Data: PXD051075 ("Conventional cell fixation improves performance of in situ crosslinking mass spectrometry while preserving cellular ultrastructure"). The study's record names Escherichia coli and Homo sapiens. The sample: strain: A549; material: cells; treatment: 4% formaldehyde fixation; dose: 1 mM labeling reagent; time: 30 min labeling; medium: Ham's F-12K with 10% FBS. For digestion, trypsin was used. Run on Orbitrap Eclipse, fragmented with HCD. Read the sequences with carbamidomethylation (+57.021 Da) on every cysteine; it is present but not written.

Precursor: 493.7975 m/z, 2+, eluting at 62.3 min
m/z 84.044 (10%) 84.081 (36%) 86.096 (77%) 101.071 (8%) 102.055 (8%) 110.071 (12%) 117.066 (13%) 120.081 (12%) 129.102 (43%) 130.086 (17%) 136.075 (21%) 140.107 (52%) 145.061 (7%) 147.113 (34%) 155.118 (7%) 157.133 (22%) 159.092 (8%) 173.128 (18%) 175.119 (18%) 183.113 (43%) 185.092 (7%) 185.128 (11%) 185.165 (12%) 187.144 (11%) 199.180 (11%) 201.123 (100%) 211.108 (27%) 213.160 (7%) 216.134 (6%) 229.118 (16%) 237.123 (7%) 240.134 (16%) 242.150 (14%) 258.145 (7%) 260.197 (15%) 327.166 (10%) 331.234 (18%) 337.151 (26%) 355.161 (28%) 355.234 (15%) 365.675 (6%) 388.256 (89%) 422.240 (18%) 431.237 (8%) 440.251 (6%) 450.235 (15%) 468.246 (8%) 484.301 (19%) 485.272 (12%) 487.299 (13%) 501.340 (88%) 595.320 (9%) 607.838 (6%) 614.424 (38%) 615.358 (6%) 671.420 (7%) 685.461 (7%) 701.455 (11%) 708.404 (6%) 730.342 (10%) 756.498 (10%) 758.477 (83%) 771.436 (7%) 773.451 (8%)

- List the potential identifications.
  * EVGSIIGK[+56.0262]K, strong

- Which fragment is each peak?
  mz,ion
147.113,y1
331.234,y2
388.256,y3
501.340,y4
614.424,y5
701.455,y6
758.477,y7
229.118,b2
129.102,y1-H2O
130.086,y1-NH3
211.108,b2-H2O
355.161,b4-H2O
468.246,b5-H2O
102.055,a1
201.123,a2
258.145,a3
117.066,int. GS-CO
145.061,int. GS
242.150,int. GK[+56.0262]
355.234,int. IGK[+56.0262]
84.044,imm. E-H2O
84.081,imm. K-NH3
86.096,imm. L/I

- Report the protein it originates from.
  Poly(rC)-binding protein 1 (PCBP1, Q15365, Homo sapiens), residues 24 to 32; number of other genes with the same peptide: 3.

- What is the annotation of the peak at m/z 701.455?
  The peak at m/z 701.455 is the ion y6, which here means the last 6 residues (SIIGKK), charge 1+.

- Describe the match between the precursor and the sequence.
  With a calculated m/z of 493.7977, the error comes to -0.4 ppm.

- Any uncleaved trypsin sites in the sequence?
  Missed cleavages: none.